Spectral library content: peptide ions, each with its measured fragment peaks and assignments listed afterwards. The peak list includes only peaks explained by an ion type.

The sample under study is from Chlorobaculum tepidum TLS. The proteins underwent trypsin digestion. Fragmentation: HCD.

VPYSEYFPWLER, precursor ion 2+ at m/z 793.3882
[197.128,43.2] <b2>
[233.128,59.9] <internal PY-CO>
[261.123,28.8] <internal PY>
[417.245,19.3] <y3>
[477.197,19.0] <internal PYSE>
[700.377,100.0] <y5>
[847.446,41.7] <y6>
[1010.511,52.0] <y7>
[1139.556,25.7] <y8>
[1140.565,30.1] <y8 iso1>
[1226.585,90.8] <y9>
[1389.644,43.7] <y10>
[1390.647,70.0] <y10 iso1>
Certainty: confident, 99%

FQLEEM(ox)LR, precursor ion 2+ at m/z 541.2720
[248.139,7.3] <a2>
[259.108,30.7] <b2-NH3>
[276.134,56.0] <b2>
[288.203,10.9] <y2>
[458.732,6.6] <y7-H2O^2+>
[500.283,13.7] <y4-CH4SO>
[564.281,18.7] <y4>
[629.326,34.0] <y5-CH4SO>
[693.323,26.3] <y5>
[742.409,100.0] <y6-CH4SO>
[806.408,74.5] <y6>
[917.441,13.2] <y7-NH3>
Certainty: confident, 99%

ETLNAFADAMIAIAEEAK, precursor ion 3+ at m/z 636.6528
[185.128,13.1] <internal IA>
[186.087,6.8] <internal NA>
[187.071,6.9] <internal AD>
[201.087,12.5] <internal AE>
[213.087,11.7] <b2-H2O>
[218.150,21.8] <y2>
[219.113,5.2] <internal AF>
[228.134,6.5] <internal LN>
[258.109,5.3] <internal ADA>
[259.093,7.2] <internal EE>
[314.171,7.0] <internal IAE>
[316.171,5.1] <internal AMI>
[326.172,7.9] <b3-H2O>
[329.182,9.6] <y3-H2O>
[330.130,15.6] <internal AEE>
[334.140,6.2] <internal FAD>
[347.192,11.9] <y3>
[401.167,5.7] <internal AEEA>
[440.214,7.6] <b4-H2O>
[458.224,8.5] <b4>
[476.235,13.7] <y4>
[511.252,33.1] <b5-H2O>
[529.261,12.4] <b5>
[547.273,50.2] <y5>
[658.320,16.4] <b6-H2O>
[660.357,58.0] <y6>
[676.329,6.2] <b6>
[729.356,7.6] <b7-H2O>
[731.394,100.0] <y7>
[844.386,7.8] <b8-H2O>
[844.477,38.1] <y8>
[862.393,10.1] <b8>
[915.420,17.5] <b9-H2O>
[916.411,11.1] <b9-NH3>
[933.430,14.8] <b9>
[975.512,7.8] <y9>
[1047.443,10.0] <b10-NH3>
[1064.469,9.8] <b10>
Certainty: confident, 99%

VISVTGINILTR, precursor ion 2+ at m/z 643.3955
[185.165,53.5] <a2>
[187.108,3.7] <internal SV>
[187.144,5.4] <internal LT-CO>
[197.129,2.3] <internal LT-H2O>
[201.123,3.6] <internal IS>
[213.160,21.2] <b2>
[215.139,2.1] <internal LT>
[272.161,1.7] <internal TGI>
[276.167,1.7] <y2>
[282.181,20.3] <b3-H2O>
[288.156,3.7] <internal SVT>
[300.192,12.5] <b3>
[381.249,4.3] <b4-H2O>
[389.251,4.1] <y3>
[502.332,2.3] <y4>
[599.353,2.0] <y5-NH3>
[616.377,12.7] <y5>
[729.461,7.4] <y6>
[786.483,36.4] <y7>
[887.530,61.2] <y8>
[986.598,12.9] <y9>
[1055.617,3.8] <y10-H2O>
[1073.630,100.0] <y10>
[1186.717,3.0] <y11>
Certainty: confident, 99%